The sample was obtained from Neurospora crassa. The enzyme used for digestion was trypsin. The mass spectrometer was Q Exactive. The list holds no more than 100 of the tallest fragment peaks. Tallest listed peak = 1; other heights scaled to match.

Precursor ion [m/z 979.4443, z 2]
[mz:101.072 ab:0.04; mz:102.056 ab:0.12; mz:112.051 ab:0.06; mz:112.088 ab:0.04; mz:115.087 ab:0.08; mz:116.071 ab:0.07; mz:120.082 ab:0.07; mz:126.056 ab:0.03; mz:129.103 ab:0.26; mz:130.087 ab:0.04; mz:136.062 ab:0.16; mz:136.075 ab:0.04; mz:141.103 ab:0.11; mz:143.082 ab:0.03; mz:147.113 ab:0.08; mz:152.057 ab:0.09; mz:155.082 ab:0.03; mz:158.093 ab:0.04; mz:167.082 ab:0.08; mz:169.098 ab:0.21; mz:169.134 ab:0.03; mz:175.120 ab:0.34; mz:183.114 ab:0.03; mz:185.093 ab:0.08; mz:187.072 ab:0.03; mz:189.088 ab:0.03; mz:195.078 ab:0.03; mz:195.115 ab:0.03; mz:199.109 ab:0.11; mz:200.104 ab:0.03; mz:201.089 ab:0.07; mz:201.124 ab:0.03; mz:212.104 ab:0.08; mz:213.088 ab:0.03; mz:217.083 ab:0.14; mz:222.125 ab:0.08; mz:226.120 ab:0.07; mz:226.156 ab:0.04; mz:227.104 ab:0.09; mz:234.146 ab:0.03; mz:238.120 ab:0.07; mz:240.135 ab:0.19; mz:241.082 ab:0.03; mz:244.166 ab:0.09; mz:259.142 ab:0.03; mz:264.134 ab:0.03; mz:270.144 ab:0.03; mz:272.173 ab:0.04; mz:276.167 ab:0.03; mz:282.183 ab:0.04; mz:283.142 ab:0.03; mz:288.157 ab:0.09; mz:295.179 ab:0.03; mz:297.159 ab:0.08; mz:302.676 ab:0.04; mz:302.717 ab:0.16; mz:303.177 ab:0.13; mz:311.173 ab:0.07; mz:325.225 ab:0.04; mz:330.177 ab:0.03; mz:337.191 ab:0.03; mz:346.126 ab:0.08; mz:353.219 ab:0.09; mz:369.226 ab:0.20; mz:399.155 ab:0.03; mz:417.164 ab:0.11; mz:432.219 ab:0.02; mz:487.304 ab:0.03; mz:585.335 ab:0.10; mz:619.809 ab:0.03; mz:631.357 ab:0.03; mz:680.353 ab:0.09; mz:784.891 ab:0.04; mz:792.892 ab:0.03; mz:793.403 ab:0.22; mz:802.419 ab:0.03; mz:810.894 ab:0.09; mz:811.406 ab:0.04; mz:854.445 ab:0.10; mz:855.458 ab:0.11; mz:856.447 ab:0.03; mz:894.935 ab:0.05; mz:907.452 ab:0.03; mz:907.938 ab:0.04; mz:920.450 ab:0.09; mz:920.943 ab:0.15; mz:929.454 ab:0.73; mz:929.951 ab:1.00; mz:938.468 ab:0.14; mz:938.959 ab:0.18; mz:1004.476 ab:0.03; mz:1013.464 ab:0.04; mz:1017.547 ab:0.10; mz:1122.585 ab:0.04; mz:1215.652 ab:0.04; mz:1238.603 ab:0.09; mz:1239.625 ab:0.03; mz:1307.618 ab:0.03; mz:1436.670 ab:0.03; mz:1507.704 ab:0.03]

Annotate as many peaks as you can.
y1 +R = 175.12; y2 +Q = 303.18; y3 +E = 432.22; y8 = 1013.46; y10 +PK = 1238.60; y10^2 = 619.81; b2 +AP = 169.10; b3 +A = 240.14; b4 +L = 353.22; y1-NH3 = 158.09; y11-H3PO4 = 1307.62; y12-H3PO4 = 1436.67; y13-H3PO4 = 1507.70; y14-H3PO4^2 = 810.89; y16-H3PO4^2 = 894.94; b3-H2O = 222.13; a2 = 141.10; a4 = 325.23; imm Q = 101.07; imm E = 102.06; imm R-NH3 = 112.09; imm Y = 136.08

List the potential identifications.
APALAES[Phospho]PKTSYTEEQR - 99%

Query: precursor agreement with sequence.
A theoretical m/z of 979.4488 puts the error at -4.6 ppm.